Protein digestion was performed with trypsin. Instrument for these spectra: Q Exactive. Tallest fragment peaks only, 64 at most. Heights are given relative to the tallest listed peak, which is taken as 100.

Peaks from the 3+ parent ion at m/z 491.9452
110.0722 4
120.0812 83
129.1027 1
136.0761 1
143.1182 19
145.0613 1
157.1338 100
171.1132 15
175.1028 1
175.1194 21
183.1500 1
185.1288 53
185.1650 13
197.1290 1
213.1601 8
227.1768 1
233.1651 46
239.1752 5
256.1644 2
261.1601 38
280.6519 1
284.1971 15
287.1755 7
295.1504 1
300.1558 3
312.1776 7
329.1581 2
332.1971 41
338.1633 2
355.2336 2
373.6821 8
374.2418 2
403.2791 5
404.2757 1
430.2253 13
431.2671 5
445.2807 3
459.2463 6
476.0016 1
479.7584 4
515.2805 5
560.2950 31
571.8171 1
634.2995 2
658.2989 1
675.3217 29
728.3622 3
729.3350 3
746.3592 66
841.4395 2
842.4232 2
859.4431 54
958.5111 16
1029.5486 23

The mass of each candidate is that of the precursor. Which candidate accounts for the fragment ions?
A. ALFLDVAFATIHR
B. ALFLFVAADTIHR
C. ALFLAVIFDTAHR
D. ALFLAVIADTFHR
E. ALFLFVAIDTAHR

The peptide is ALFLAVIADTFHR (D).

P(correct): 99%
Identified fragments: 175.1194: y1, 312.1776: y2, 459.2463: y3, 560.2950: y4, 280.6519: y4++, 675.3217: y5, 338.1633: y5++, 746.3592: y6, 373.6821: y6++, 859.4431: y7, 430.2253: y7++, 958.5111: y8, 479.7584: y8++, 1029.5486: y9, 515.2805: y9++, 571.8171: y10++, 185.1288: b2, 332.1971: b3, 445.2807: b4, 295.1504: y2-NH3, 658.2989: y5-NH3, 329.1581: y5-H2O++, 729.3350: y6-NH3, 841.4395: y7-H2O, 842.4232: y7-NH3, 157.1338: a2, 143.1182: int. AV-CO, 171.1132: int. AV, 185.1650: int. VI-CO, 213.1601: int. VI, 233.1651: int. LF-CO, 261.1601: int. LF, 284.1971: int. LAV, 300.1558: int. IAD, 355.2336: int. AVIA, 374.2418: int. LFL, 431.2671: int. FLAV, 110.0722: imm(H), 120.0812: imm(F)